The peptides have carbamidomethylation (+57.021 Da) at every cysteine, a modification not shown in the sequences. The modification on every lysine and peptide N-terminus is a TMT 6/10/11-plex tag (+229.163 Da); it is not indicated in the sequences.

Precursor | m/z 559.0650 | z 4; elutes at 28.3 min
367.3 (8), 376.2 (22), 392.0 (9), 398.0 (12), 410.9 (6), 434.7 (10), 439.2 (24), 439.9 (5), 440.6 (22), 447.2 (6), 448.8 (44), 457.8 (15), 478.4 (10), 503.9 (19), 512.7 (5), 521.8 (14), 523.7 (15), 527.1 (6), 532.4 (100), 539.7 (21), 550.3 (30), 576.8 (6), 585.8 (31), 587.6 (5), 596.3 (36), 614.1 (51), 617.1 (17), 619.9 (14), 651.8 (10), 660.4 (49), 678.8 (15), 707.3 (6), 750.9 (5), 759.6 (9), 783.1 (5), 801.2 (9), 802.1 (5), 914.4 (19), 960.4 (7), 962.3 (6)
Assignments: 376.2: y1 +K; 367.3: y2(2+) +K; 410.9: y3(2+) +S; 439.2: y4(2+) +G; 503.9: y5(2+) +E; 532.4: y6(2+) +G; 596.3: y7(2+) +Q; 660.4: y8(2+) +Q; 478.4: y9(3+) +L; 539.7: y11(3+) +PS; 617.1: b5; 801.2: b7 +PS; 914.4: b8 +L; 457.8: b8(2+); 521.8: b9(2+) +Q; 585.8: b10(2+) +Q; 614.1: b11(2+) +G; 678.8: b12(2+) +E; 707.3: b13(2+) +G; 750.9: b14(2+) +S; 448.8: b8-H2O(2+); 512.7: b9-H2O(2+); 576.8: b10-H2O(2+); 802.1: b7 13C
Top hit: SGGADPSLQQGEGSKK [near certain]
Mods: only the fixed ones | Elemental formula: C86[13C]12H164N23[15N]3O32 | Error: -0.4 ppm | Intensity explained: 76% | Observed mass: 2232.231 Da | Residues the ladder does not order: S1-D5, P6-S7

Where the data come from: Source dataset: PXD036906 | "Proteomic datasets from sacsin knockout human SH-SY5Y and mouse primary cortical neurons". The sample under study is from Mus musculus. Proteolysis was carried out with trypsin. MS2 fragmentation method: CID. Expect fragment mass errors of up to 0.5 m/z.